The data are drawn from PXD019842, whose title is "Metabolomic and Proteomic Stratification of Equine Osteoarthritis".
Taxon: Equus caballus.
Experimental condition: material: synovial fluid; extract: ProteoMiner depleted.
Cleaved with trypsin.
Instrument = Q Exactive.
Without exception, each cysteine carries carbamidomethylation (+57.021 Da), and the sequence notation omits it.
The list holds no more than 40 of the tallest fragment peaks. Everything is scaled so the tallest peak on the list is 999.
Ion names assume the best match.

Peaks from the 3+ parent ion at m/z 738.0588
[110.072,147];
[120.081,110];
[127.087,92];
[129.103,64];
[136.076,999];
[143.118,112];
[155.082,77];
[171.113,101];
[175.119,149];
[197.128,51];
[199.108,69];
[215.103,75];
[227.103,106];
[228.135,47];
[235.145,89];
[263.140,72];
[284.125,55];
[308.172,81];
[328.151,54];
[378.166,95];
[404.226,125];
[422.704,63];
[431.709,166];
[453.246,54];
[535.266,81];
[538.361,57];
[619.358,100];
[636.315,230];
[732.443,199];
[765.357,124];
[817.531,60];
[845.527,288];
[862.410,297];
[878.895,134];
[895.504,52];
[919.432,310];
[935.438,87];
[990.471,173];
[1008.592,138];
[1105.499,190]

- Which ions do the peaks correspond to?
  y1 +R at 175.12, y3 +TQ at 404.23, y4 +M at 535.27, y5 +T at 636.32, y6 +E at 765.36, y7 +P at 862.41, y7^2 at 431.71, y8 +G at 919.43, y9 +A at 990.47, y10 +D at 1105.50, b2 +IG at 171.11, b3 +H at 308.17, b6 +PTL at 619.36, b7 +L at 732.44, b8 +L at 845.53, b9 +Y at 1008.59, y7-H2O^2 at 422.70, a2 at 143.12, a8 at 817.53, int. GP-CO at 127.09, int. GP at 155.08, int. PT at 199.11, int. VD at 215.10, int. PE at 227.10, int. YV-CO at 235.15, int. YV at 263.14, int. GPE at 284.13, int. PET at 328.15, int. YVD at 378.17, int. PTLLL at 538.36, immonium H at 110.07, immonium Y at 136.08

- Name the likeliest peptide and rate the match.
  - IGHPTLLLYVDAGPETMTQR: 0.99

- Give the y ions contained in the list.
  y1, y3, y4, y5, y6, y7, y8, y9 and y10.

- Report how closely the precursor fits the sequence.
  The error is +8.5 ppm relative to the theoretical m/z of 738.0525.

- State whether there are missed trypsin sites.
  There are none.